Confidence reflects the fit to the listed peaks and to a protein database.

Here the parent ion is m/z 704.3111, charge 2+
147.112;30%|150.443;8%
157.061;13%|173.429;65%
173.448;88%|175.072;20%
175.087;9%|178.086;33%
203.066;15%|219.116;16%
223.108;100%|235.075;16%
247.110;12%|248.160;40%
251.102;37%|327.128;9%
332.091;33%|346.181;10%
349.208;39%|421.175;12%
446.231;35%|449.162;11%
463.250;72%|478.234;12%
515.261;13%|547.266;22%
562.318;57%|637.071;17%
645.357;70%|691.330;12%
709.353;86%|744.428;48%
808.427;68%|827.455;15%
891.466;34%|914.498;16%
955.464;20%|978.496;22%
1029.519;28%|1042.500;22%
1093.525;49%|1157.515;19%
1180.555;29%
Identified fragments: 147.112 is y1, 175.072 is internal SD-CO, 203.066 is internal SD, 219.116 is internal M[Oxidation]V-CO, 223.108 is a2, 235.075 is internal SM[Oxidation], 247.110 is internal M[Oxidation]V, 248.160 is y2, 251.102 is b2, 346.181 is internal VM[Oxidation]V, 349.208 is y3, 446.231 is y8-CH4SO^2+, 463.250 is y4, 478.234 is y8^2+, 562.318 is y5, 645.357 is y6-CH4SO, 709.353 is y6, 744.428 is y7-CH4SO, 808.427 is y7, 955.464 is y8, 978.496 is y9-CH4SO, 1093.525 is y10-CH4SO, 1157.515 is y10, 1180.555 is y11-CH4SO
Suggested sequence: YSDSM[Oxidation]VM[Oxidation]VNTTK (0.99)
Molecular formula: C57H94N14O23S2; Theoretical neutral mass: 1406.6058 Da; Explained intensity: 67%; Bond coverage: 9 of 11; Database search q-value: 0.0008; Source protein: Polyribonucleotide nucleotidyltransferase (pnp, Q18BI4); Protein positions: 35-46; Residues whose order the peaks leave open: Y1-S2, D3-S4

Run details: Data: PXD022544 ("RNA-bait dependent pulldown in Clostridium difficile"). The sample was obtained from Clostridioides difficile 630. Experimental condition: strain: 630; material: cell lysate; extract: RNA-bait pull-down eluate (streptavidin beads). Proteolysis: trypsin. Precursors were fragmented using HCD; instrument: Orbitrap Fusion.